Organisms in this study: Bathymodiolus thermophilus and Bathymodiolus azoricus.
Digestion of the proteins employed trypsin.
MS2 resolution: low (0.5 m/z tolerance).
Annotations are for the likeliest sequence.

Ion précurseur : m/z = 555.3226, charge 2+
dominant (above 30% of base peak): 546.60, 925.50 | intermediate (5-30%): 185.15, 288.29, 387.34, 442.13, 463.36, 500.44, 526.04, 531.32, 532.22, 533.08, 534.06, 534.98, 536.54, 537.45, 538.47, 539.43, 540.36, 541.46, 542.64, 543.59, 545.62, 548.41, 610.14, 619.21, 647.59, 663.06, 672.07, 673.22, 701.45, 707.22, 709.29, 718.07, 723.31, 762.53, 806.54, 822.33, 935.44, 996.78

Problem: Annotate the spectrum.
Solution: y2+ (288.29), y3+ (387.34), y4+ (500.44), y5+ (647.59), y6+ (762.53), y7+ (925.50), y8+ (996.78), b2+ (185.15), b4+ (463.36), b6+ (723.31), b7+ (822.33), b8+ (935.44), precursor-H2O++ (546.60)

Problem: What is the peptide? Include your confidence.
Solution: IAYDFLVLR
Certainty: very high